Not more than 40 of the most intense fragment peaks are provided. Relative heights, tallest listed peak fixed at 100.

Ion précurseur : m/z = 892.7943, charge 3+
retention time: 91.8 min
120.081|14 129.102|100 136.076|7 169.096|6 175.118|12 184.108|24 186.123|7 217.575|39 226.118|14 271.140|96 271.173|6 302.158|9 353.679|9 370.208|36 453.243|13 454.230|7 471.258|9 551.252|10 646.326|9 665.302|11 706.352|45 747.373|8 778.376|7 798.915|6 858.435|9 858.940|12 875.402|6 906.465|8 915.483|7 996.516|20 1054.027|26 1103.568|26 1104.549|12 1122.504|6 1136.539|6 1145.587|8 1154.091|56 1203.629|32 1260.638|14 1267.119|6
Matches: {"(+57.02)-VNVTVDYIRPASPATETVPAFSER": "low, 40%", "other": "low, 60%"}
Measured neutral mass: 2675.361 Da
Matched peaks: y1 (175.118) | y6 (706.352) | y6²⁺ (353.679) | y8 (906.465) | y10 (1136.539) | y16²⁺ (858.435) | y18²⁺ (996.516) | y19²⁺ (1054.027) | y20²⁺ (1103.568) | y21²⁺ (1154.091) | y22²⁺ (1203.629) | y23²⁺ (1260.638) | b2 (271.140) | b3 (370.208) | b4 (471.258) | y21-NH3²⁺ (1145.587) | b4-H2O (453.243) | b4-NH3 (454.230) | a1 (129.102) | PA internal (169.096) | Imm-F (120.081) | Imm-Y (136.076) | y16²⁺ isotope (858.940)

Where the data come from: Source organism: Homo sapiens. Sample conditions: material: CD4+ T helper cells (TH0 culture); treatment: UV crosslinking; extract: oligo-dT RNA interactome capture eluate, RNase treated. The proteins underwent trypsin digestion. The measurements used Q Exactive HF as the mass spectrometer and HCD for fragmentation.